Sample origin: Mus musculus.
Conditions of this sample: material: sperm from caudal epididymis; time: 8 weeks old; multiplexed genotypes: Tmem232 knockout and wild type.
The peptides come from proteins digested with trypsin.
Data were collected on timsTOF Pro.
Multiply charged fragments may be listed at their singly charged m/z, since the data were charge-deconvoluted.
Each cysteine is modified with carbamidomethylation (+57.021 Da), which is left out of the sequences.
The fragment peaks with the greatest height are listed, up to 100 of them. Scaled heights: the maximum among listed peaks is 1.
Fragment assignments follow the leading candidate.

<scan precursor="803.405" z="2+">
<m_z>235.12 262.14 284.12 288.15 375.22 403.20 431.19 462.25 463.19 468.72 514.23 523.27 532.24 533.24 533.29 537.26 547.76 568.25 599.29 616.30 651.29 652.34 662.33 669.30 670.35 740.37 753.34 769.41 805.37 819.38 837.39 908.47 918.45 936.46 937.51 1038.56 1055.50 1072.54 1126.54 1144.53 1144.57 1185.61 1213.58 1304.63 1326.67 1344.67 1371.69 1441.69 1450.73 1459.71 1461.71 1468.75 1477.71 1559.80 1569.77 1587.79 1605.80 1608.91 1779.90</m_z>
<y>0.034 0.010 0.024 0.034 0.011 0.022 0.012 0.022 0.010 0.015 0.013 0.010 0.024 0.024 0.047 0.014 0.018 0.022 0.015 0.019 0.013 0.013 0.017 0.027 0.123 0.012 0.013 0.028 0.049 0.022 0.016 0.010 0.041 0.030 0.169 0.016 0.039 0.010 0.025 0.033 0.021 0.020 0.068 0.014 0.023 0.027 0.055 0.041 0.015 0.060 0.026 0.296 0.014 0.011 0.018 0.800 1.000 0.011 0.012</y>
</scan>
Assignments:
y2 +DK	262.14
y3 +L	375.22
y4 +S	462.25
y5 +A	533.29
y6 +H	670.35
y7 +V	769.41
y9 +PA	937.51
y10 +T	1038.56
y11 +F	1185.61
y13 +AD	1371.69
y14 +P	1468.75
b2 +HP	235.12
b5 +ADF	568.25
b6 +T	669.30
b8 +PA	837.39
b9 +V	936.46
b9 2+	468.72
b10 2+ +H	537.26
b11 +A	1144.57
b12 2+ +S	616.30
b13 +L	1344.67
b14 +D	1459.71
y6-H2O	652.34
y14-H2O	1450.73
b3-H2O	288.15
b6-H2O	651.29
b8-H2O	819.38
b9-H2O	918.45
b10-H2O	1055.50
b11-H2O	1126.54
b12-H2O	1213.58
b13-H2O	1326.67
b14-H2O	1441.69
a9	908.47
p	1605.80
internal PAD	284.12
internal PADFT	532.24
Candidates, best first:
1. HPADFTPAVHASLDK (0.99)
PTMs: none | Molecular formula: C72H108N20O22 | Monoisotopic mass: 1604.7947 Da | Explained intensity: 68% | Bond coverage: 12 of 14 | Neutral mass: 1604.795 Da | Residues whose order the peaks leave open: A3-D4, P7-A8